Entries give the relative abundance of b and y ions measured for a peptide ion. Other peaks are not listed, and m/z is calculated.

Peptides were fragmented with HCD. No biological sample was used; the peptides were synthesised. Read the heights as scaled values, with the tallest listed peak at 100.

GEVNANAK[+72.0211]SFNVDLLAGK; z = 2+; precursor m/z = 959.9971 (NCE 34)
{1063.578, 66.02} (y10)
{616.366, 50.44} (y6)
{501.340, 50.00} (y5)
{471.220, 35.40} (b5)
{388.255, 63.67} (y4)
{286.140, 34.16} (b3)
{275.171, 100.00} (y3)
{204.134, 64.26} (y2)
{187.071, 64.50} (b2)
{147.113, 57.32} (y1)

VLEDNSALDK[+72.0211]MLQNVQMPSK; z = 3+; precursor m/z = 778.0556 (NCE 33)
{1603.818, 3.62} (y13)
{1490.734, 5.33} (y12)
{1175.591, 16.86} (y10)
{1157.568, 11.15} (b10)
{1044.551, 27.22} (y9)
{957.452, 13.71} (b9)
{931.467, 32.10} (y8)
{842.425, 5.24} (b8)
{803.408, 38.23} (y7)
{729.341, 8.64} (b7)
{701.350, 3.92} (b12^2+)
{689.365, 15.89} (y6)
{658.304, 5.14} (b6)
{590.297, 14.95} (y5)
{462.238, 33.91} (y4)
{457.229, 9.82} (b4)
{342.202, 3.72} (b3)
{331.198, 100.00} (y3)
{234.145, 46.95} (y2)
{213.160, 17.30} (b2)
{147.113, 43.80} (y1)

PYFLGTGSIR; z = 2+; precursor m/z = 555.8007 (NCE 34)
{1013.541, 38.48} (y9)
{850.478, 100.00} (y8)
{736.366, 2.73} (b7)
{703.410, 51.95} (y7)
{590.326, 64.60} (y6)
{533.304, 8.19} (y5)
{521.276, 1.98} (b4)
{432.257, 4.42} (y4)
{408.192, 24.21} (b3)
{375.235, 1.46} (y3)
{288.203, 3.50} (y2)
{261.123, 55.76} (b2)
{175.119, 21.95} (y1)

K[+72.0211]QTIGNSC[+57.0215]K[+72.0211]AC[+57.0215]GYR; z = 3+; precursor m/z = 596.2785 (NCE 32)
{1187.493, 3.49} (y9)
{1161.557, 2.36} (b9)
{986.418, 2.13} (y7)
{826.388, 4.25} (y6)
{801.410, 19.90} (b7)
{714.378, 16.39} (b6)
{616.801, 0.97} (b10^2+)
{600.335, 14.00} (b5)
{594.250, 12.60} (y9^2+)
{543.314, 28.83} (b4)
{430.230, 38.92} (b3)
{401.209, 51.42} (b7^2+)
{395.204, 97.46} (y3)
{357.693, 14.11} (b6^2+)
{338.182, 8.62} (y2)
{329.182, 47.58} (b2)
{313.639, 1.65} (y5^2+)
{300.671, 4.51} (b5^2+)
{272.160, 19.12} (b4^2+)
{175.119, 100.00} (y1)

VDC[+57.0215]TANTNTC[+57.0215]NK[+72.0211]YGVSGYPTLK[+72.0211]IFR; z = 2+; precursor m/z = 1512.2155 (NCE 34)
{1887.001, 4.65} (y15)
{1772.958, 10.21} (y14)
{1572.842, 32.42} (y13)
{1409.779, 62.99} (y12)
{1352.757, 11.36} (y11)
{1253.689, 77.00} (y10)
{1166.657, 31.69} (y9)
{1109.635, 12.42} (y8)
{946.572, 100.00} (y7)
{849.519, 5.48} (y6)
{748.472, 7.58} (y5)
{635.388, 21.20} (y4)
{435.271, 23.88} (y3)
{322.187, 10.97} (y2)
{175.119, 18.71} (y1)

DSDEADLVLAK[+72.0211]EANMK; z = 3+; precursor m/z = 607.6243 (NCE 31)
{1303.693, 0.56} (y11)
{1188.666, 1.31} (y10)
{1075.582, 17.21} (y9)
{976.513, 66.11} (y8)
{958.436, 5.83} (b9)
{863.429, 100.00} (y7)
{845.352, 26.64} (b8)
{792.392, 74.85} (y6)
{772.360, 2.69} (b14^2+)
{746.284, 47.09} (b7)
{652.350, 2.24} (y11^2+)
{633.200, 56.88} (b6)
{615.298, 1.72} (b11^2+)
{592.276, 65.72} (y5)
{538.294, 1.11} (y9^2+)
{518.173, 14.27} (b5)
{488.760, 16.98} (y8^2+)
{463.233, 47.71} (y4)
{447.136, 17.52} (b4)
{432.218, 13.26} (y7^2+)
{396.700, 15.33} (y6^2+)
{392.196, 34.86} (y3)
{318.093, 13.44} (b3)
{278.153, 16.32} (y2)
{203.066, 35.18} (b2)
{147.113, 56.40} (y1)